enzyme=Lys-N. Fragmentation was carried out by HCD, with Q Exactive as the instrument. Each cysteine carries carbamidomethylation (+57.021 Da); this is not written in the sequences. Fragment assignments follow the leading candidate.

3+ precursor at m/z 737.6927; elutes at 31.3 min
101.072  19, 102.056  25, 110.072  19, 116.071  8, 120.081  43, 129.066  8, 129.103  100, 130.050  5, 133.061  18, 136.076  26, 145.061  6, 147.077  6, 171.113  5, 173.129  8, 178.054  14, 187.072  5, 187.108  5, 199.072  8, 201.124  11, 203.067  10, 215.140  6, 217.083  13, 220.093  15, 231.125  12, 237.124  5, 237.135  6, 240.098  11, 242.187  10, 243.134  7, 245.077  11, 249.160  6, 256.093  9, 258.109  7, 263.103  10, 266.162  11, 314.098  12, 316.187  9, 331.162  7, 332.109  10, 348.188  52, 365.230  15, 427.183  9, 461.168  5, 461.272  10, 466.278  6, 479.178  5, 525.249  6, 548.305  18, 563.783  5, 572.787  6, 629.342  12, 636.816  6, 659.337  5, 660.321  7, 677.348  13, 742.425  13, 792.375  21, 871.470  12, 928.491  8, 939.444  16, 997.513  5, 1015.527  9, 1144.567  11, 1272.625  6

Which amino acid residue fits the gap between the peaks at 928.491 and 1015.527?
The gap is 87.036, which matches serine (S), residue mass 87.032.

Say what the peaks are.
{"y(1)": 133.061, "y(2)": 220.093, "y(3)": 348.188, "y(4)": 461.272, "y(5)": 548.305, "y(6)": 677.348, "y(7)": 792.375, "y(8)": 939.444, "b(2)": 266.162, "b(3)": 365.230, "b(4)": 466.278, "b(5)": 629.342, "b(6)": 742.425, "b(7)": 871.470, "b(8)": 928.491, "b(9)": 1015.527, "b(10)": 1144.567, "b(10) 2+": 572.787, "b(11)": 1272.625, "b(11) 2+": 636.816, "y(2)-NH3": 203.067, "y(3)-NH3": 331.162, "y(6)-H2O": 659.337, "y(6)-NH3": 660.321, "y(9)-H2O 2+": 525.249, "b(9)-H2O": 997.513, "b(10)-H2O 2+": 563.783, "int. GS": 145.061, "int. VT-CO": 173.129, "int. EG": 187.072, "int. SE-H2O": 199.072, "int. VT": 201.124, "int. LE-CO": 215.140, "int. SE": 217.083, "int. HV": 237.135, "int. EQ-H2O": 240.098, "int. IK": 242.187, "int. LE": 243.134, "int. DE": 245.077, "int. EQ": 258.109, "int. FD": 263.103, "int. DES-H2O": 314.098, "int. DES": 332.109, "int. FDES": 479.178, "immonium Q": 101.072, "immonium E": 102.056, "immonium H": 110.072, "immonium F": 120.081, "immonium Y": 136.076}

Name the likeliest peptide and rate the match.
KHVTYLEGSEQFDESIKSN
Match probability: 0.99

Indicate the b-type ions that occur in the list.
b2, b3, b4, b5, b6, b7, b8, b9, b10 and b11.

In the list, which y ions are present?
y1, y2, y3, y4, y5, y6, y7 and y8.

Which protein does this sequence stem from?
Thioredoxin domain-containing protein (A0A1I8J861), residues 308 to 326; number of other genes with the same peptide: 2.